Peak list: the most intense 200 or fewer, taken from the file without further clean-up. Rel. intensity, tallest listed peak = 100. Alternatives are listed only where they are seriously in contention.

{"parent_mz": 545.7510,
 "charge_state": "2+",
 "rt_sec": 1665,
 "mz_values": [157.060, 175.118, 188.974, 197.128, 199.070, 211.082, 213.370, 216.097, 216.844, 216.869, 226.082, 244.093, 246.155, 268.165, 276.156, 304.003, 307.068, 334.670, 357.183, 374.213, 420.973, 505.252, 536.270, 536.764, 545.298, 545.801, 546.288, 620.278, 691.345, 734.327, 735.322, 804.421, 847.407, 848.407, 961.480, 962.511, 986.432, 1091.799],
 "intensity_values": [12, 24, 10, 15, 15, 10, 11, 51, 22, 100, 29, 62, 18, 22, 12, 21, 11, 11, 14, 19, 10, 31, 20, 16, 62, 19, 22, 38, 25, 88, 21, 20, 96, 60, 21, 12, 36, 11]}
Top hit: NELNDMQAR
Estimated confidence: confident, 99%
PTMs: none
Elemental formula: C42H71N15O17S
Calculated monoisotopic mass: 1089.4873 Da
Precursor mass error: +0.1 ppm
Backbone bonds with an ion: 7 of 8
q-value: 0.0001
Organism: Danio rerio
Observed mass: 1089.487 Da
Order not fixed by the main ion series: N1-E2
Matched peaks:
175.118 → y(1)
246.155 → y(2)
374.213 → y(3)
505.252 → y(4)
620.278 → y(5)
734.327 → y(6)
847.407 → y(7)
244.093 → b(2)
357.183 → b(3)
226.082 → b(2)-18
216.097 → a(2)
848.407 → y(7) iso1

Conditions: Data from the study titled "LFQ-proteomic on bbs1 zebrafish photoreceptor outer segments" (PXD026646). The sample was obtained from Danio rerio. Conditions of this sample: material: photoreceptor outer segments (retina); genotype: bbs1 knockout; time: adult, 5 months; extract: sucrose gradient enriched outer segments. The protease here was trypsin. Measured on Q Exactive HF (HCD).